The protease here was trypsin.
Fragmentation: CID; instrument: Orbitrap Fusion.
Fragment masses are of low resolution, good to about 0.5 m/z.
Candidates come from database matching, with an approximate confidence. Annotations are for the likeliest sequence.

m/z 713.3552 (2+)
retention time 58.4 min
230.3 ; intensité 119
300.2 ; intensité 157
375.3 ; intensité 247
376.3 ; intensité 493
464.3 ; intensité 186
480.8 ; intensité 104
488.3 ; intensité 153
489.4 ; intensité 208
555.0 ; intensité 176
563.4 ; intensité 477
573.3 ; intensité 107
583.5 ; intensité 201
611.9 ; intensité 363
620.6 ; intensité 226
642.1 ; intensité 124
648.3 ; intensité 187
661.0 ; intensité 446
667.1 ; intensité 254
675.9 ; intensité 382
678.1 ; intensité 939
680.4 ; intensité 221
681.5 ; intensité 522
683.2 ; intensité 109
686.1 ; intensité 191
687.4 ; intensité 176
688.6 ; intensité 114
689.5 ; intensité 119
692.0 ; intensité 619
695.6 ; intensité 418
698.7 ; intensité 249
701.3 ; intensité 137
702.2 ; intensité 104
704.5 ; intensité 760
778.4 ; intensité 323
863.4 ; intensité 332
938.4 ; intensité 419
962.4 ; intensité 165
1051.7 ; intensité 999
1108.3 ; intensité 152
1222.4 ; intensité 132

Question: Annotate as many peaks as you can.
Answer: 375.3 y(5) | 488.3 y(6) | 648.3 y(7) | 863.4 y(10) | 962.4 y(11) | 464.3 b(2) | 563.4 b(3) | 620.6 b(4) | 778.4 b(6) | 938.4 b(7) | 1051.7 b(8) | 300.2 y(4)-H2O | 689.5 b(5)-H2O | 704.5 parent-H2O²⁺

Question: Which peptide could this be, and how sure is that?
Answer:
* (+229.16)-YAVGSAC(+57.02)IGGGQG - firm

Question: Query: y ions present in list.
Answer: y5, y6, y7, y10 and y11.